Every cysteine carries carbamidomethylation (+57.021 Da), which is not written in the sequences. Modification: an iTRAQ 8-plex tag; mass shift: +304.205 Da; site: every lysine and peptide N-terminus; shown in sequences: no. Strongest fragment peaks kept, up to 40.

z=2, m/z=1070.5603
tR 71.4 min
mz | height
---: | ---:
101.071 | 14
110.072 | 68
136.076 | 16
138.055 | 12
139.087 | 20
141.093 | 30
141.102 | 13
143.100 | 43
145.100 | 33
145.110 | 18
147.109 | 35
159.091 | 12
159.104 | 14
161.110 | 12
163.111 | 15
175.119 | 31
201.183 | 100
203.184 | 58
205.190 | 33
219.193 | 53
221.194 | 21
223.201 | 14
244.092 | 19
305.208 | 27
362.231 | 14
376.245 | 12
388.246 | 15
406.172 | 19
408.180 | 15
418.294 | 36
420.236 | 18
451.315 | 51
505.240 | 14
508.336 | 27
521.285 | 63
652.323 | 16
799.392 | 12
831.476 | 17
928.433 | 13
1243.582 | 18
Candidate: TDMFQ(+0.98)TVDLFEGK (prob. 0.98)
Elemental formula: C82[13C]14H150N20[15N]2O30S | Explained intensity: 21% | Protein: Transgelin (TAGLN, Q01995) | Protein positions: 109-121 | Precursor neutral mass: 2139.106 Da
Matched peaks: {"451.315": "y1", "508.336": "y2", "521.285": "b2", "652.323": "b3", "799.392": "b4", "928.433": "b5", "1243.582": "b8", "305.208": "whole tag"}

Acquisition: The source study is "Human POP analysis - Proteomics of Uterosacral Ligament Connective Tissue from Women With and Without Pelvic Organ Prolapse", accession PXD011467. The sample was obtained from Homo sapiens. Recorded for this sample: material: uterosacral ligament connective tissue. The protease here was trypsin. The peptides were measured on Q Exactive.